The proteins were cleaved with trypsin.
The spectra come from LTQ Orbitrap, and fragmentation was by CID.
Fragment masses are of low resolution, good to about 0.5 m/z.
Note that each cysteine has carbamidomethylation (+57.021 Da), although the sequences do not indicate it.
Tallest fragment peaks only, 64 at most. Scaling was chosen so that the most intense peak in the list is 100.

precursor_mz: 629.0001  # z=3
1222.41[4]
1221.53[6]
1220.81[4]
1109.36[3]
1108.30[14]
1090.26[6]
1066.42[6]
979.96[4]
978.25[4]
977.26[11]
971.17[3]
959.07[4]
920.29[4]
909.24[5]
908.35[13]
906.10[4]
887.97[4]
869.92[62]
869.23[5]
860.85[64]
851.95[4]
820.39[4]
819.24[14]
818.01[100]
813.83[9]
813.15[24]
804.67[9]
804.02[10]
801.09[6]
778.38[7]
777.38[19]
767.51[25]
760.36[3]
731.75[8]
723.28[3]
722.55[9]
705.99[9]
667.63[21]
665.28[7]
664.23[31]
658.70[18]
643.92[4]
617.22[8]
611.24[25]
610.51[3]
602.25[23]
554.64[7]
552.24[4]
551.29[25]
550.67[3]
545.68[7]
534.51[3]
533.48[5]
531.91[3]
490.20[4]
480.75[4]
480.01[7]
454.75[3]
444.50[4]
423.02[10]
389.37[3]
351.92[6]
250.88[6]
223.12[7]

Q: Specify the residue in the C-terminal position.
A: K = lysine.

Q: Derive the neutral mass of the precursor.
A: Evaluating 3 × (m/z − 1.00728) gives 1883.978 Da.

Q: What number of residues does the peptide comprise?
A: 16 residues.

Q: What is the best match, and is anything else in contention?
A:
- SYTPQEISAMILQYLK, 99%

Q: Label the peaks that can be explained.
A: 423.02: y3+; 551.29: y4+; 664.23: y5+; 777.38: y6+; 908.35: y7+; 454.75: y7++; 490.20: y8++; 1066.42: y9+; 767.51: y13++; 818.01: y14++; 250.88: b2+; 351.92: b3+; 977.26: b9+; 1108.30: b10+; 554.64: b10++; 1221.53: b11+; 611.24: b11++; 667.63: b12++; 731.75: b13++; 813.15: b14++; 869.92: b15++; 760.36: y6-NH3+; 602.25: b11-H2O++; 658.70: b12-H2O++; 860.85: b15-H2O++; 552.24: y4+ M+1; 665.28: y5+ M+1; 778.38: y6+ M+1; 909.24: y7+ M+1; 978.25: b9+ M+1; 1109.36: b10+ M+1; 1222.41: b11+ M+1

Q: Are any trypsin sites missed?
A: The peptide contains none.

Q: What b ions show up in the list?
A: b2, b3, b9, b10, b11, b12, b13, b14 and b15.